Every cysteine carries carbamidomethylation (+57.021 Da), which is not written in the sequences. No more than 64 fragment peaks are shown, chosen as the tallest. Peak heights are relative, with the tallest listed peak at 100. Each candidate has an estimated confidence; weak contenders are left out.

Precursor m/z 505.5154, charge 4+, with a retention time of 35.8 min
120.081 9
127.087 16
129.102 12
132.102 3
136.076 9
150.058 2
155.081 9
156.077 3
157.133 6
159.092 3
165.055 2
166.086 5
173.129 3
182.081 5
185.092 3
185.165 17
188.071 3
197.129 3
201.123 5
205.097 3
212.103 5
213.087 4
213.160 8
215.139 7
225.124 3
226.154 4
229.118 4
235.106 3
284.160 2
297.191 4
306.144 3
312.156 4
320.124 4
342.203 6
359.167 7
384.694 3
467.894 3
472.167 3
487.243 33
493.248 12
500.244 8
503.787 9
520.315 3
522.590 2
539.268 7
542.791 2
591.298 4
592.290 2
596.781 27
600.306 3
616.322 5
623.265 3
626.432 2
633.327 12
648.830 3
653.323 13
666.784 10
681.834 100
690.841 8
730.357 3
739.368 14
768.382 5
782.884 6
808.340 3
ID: LVELSPDGSDSRDKPKLY
Confidence: very high, 99%
Molecular formula: C88H143N23O31 | Theoretical neutral mass: 2018.0320 Da | Bond coverage: 9 of 17
Assigned peaks:
y1	182.08
y4	520.32
y8^2	503.79
y11^2	633.33
y12^2	690.84
y13^2	739.37
y13^3	493.25
y14^2	782.88
b2	213.16
b3	342.20
y12-18^2	681.83
y13-18^2	730.36
a2	185.17
int(LS-28)	173.13
int(SP)	185.09
int(LS)	201.12
int(PD)	213.09
int(KP)	226.15
int(VE)	229.12
int(DSR)	359.17
int(PDGSD)	472.17
imm(Y)	136.08

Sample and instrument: This sample is of Homo sapiens origin. Sample conditions: strain: HEK 293T; extract: chymotrypsin digest. Protease: chymotrypsin. These are HCD spectra acquired on Q Exactive.